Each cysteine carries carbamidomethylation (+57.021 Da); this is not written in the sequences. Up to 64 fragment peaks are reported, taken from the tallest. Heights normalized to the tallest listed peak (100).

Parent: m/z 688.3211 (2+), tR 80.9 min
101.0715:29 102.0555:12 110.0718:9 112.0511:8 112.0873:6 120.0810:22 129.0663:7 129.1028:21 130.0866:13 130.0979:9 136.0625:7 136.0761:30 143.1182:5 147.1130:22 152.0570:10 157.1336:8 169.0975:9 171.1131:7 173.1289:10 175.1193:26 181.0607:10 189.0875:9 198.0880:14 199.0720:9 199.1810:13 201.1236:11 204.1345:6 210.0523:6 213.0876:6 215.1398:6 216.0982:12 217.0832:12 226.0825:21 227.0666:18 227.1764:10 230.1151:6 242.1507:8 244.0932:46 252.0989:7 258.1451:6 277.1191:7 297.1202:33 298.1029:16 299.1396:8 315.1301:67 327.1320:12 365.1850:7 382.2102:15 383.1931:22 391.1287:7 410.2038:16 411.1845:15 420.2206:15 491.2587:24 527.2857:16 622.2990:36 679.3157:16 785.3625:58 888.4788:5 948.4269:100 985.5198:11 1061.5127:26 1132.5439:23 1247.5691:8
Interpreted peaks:
175.1193	y1+
420.2206	y4+
491.2587	y5+
622.2990	y6+
785.3625	y7+
948.4269	y8+
1061.5127	y9+
1132.5439	y10+
1247.5691	y11+
244.0932	b2+
315.1301	b3+
226.0825	b2-H2O+
227.0666	b2-NH3+
297.1202	b3-H2O+
298.1029	b3-NH3+
410.2038	b4-H2O+
411.1845	b4-NH3+
101.0715	a1+
216.0982	a2+
679.3157	precursor-H2O++
129.0663	int. AG
189.0875	int. TS
230.1151	int. AGT
299.1396	int. YY-CO
327.1320	int. YY
112.0873	imm(R-NH3)
136.0761	imm(Y)
Possible peptides:
* QDAIYYMAGTSR: high, 99%
Mods: none; Chemical formula: C59H90N16O20S; Monoisotopic mass: 1374.6238 Da; Explained intensity: 64%; Bond coverage: 9 of 11; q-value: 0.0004; Taxon: Caenorhabditis elegans; Order not shown by the fragments: G9-S11

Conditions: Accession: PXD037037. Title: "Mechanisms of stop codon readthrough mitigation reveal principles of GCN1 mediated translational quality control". The study covers Caenorhabditis elegans and Homo sapiens. Enzymatic digestion was performed using trypsin. Setup: Q Exactive HF, HCD.